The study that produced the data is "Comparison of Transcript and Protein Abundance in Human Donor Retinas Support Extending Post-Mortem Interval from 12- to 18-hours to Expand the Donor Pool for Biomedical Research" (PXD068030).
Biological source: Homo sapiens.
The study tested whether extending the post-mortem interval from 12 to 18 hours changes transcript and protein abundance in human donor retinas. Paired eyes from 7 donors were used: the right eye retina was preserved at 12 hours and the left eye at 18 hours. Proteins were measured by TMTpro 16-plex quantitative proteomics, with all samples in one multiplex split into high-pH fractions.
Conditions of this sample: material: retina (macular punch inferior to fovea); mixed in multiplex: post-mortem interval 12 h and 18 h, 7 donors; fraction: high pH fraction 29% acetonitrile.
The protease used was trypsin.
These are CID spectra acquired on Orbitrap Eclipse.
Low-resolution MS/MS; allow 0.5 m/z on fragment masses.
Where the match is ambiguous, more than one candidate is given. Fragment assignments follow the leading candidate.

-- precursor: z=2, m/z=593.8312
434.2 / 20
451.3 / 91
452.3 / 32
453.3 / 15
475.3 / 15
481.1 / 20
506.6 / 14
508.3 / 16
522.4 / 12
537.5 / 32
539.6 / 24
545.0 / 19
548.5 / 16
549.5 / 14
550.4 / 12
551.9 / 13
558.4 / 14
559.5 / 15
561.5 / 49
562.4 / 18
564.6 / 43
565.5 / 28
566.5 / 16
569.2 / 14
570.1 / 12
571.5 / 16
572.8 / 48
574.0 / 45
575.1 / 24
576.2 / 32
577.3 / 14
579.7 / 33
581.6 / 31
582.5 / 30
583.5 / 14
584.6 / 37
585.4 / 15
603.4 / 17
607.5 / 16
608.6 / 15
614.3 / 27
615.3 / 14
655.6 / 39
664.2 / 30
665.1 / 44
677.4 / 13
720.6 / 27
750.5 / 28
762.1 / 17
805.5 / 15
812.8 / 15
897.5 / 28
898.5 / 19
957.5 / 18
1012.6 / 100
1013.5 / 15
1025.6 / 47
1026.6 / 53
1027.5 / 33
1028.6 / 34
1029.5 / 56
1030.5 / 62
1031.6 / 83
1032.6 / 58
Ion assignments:
b2 +(tmtpro)-GI: 475.3
b3 +Q: 603.4
b4 +F: 750.5
b5 +F: 897.5
b6 +D: 1012.6
b5 isotope: 898.5
b6 isotope: 1013.5
Sequence: (tmtpro)-GIQFFDR
Certainty: strong, 90%
Formula: C49[13C]7H84N12[15N]2O14
Explained intensity: 12%
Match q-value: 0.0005
Measured neutral mass: 1185.648 Da
Stretches of unproven order: G1-I2